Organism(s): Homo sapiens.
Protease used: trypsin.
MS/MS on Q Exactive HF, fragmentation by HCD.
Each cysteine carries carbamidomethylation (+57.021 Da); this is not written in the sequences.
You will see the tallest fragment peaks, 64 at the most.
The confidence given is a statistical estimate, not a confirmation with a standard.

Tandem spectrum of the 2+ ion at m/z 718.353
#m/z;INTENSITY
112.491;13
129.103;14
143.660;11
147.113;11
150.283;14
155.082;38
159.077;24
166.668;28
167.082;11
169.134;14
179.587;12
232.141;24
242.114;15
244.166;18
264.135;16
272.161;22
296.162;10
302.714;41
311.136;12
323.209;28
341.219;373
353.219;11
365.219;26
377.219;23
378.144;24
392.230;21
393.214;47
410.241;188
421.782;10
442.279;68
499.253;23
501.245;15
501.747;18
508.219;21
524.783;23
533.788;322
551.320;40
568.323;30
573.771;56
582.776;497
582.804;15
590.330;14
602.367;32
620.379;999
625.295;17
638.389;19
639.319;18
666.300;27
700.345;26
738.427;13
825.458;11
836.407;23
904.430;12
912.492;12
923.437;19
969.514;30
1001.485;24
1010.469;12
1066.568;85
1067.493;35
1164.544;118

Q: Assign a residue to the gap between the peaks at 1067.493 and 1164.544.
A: A residue mass of 97.053, that of proline (P), matches the observed gap of 97.051.

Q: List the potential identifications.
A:
1. TGIPGSSGLGS(ph)PLGR (prob. 99%)

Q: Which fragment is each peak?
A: 159.077 is b2, 232.141 is y2, 242.114 is internal-PGS, 244.166 is a3, 272.161 is b3, 378.144 is internal-S(ph)PL, 442.279 is y4, 499.253 is internal-PGSSGL, 533.788 is y12-H3PO4 2+, 568.323 is y6-H3PO4, 573.771 is y12-H2O 2+, 582.776 is y12 2+, 590.330 is y13-H3PO4 2+, 639.319 is y13 2+, 666.300 is y6, 738.427 is y8-H3PO4, 825.458 is y9-H3PO4, 836.407 is y8, 912.492 is y10-H3PO4, 923.437 is y9, 969.514 is y11-H3PO4, 1010.469 is y10, 1066.568 is y12-H3PO4, 1067.493 is y11, 1164.544 is y12

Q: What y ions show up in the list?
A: y2, y4, y6, y8, y9, y10, y11, y12 and y13.